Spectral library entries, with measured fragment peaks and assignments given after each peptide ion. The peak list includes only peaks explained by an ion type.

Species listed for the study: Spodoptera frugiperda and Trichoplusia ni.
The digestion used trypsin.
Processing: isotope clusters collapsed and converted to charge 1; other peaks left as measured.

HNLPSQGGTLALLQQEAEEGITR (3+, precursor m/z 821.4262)
- 110.072 [191] imm(H)
- 175.119 [291] y(1)
- 185.129 [118] LA internal
- 228.134 [103] NL internal
- 242.150 [162] LQ internal
- 252.110 [175] b(2)
- 276.167 [277] y(2)
- 347.183 [120] b(3)-H2O
- 365.193 [237] b(3)
- 446.273 [400] y(4)
- 575.316 [275] y(5)
- 704.358 [237] y(6)
- 775.394 [569] y(7)
- 791.379 [108] b(8)
- 874.417 [647] b(9)-H2O
- 886.424 [108] y(8)-H2O
- 892.427 [566] b(9)
- 904.437 [507] y(8)
- 987.502 [522] b(10)-H2O
- 1005.510 [262] b(10)
- 1014.484 [177] y(9)-H2O
- 1015.469 [214] y(9)-NH3
- 1032.496 [546] y(9)
- 1059.530 [143] b(11)-NH3
- 1076.548 [999] b(11)
- 1142.545 [236] y(10)-H2O
- 1143.525 [265] y(10)-NH3
- 1160.554 [509] y(10)
- 1189.634 [501] b(12)
- 1273.642 [292] y(11)
- 1302.725 [138] b(13)
- 1386.725 [133] y(12)
Probability: 0.99

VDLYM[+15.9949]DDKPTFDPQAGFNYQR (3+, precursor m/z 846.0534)
- 120.081 [181] imm(F)
- 136.076 [301] imm(Y)
- 175.119 [200] y(1)
- 187.108 [89] a(2)
- 198.124 [85] PQ-CO internal
- 200.103 [753] QA internal
- 215.103 [258] b(2)
- 226.119 [345] PQ internal
- 328.188 [224] b(3)
- 378.096 [93] M[+15.9949]DD internal
- 461.205 [184] PTFD internal
- 466.241 [73] y(3)
- 580.284 [121] y(4)
- 727.351 [100] y(5)
- 784.373 [612] y(6)
- 855.410 [676] y(7)
- 983.469 [170] y(8)
- 1063.497 [229] y(9)-NH3
- 1080.521 [999] y(9)
- 1195.550 [89] y(10)
- 1540.715 [151] y(13)
Probability: 0.99

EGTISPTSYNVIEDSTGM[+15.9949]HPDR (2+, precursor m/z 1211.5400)
- 175.119 [587] y(1)
- 201.124 [147] IS internal
- 268.129 [262] SPT-H2O internal
- 270.108 [560] b(3)-H2O
- 286.139 [155] SPT internal
- 288.119 [518] b(3)
- 383.193 [169] b(4)-H2O
- 387.199 [999] y(3)
- 470.225 [370] b(5)-H2O
- 524.258 [405] y(4)
- 563.245 [269] PTSYN internal
- 662.313 [348] PTSYNV internal
- 664.319 [136] y(6)-CH4SO
- 728.317 [174] y(6)
- 852.396 [552] y(8)-CH4SO
- 916.395 [534] y(8)
- 967.422 [217] y(9)-CH4SO
- 1031.422 [377] y(9)
- 1096.466 [601] y(10)-CH4SO
- 1160.463 [559] y(10)
- 1209.551 [507] y(11)-CH4SO
- 1273.549 [670] y(11)
- 1308.617 [175] y(12)-CH4SO
- 1372.614 [232] y(12)
- 1422.662 [460] y(13)-CH4SO
- 1649.724 [163] y(14)
- 1672.765 [324] y(15)-CH4SO
- 1736.748 [141] y(15)
- 1870.855 [936] y(17)-CH4SO
- 1934.857 [554] y(17)
- 1957.888 [152] y(18)-CH4SO
- 2021.892 [166] y(18)
Probability: 0.99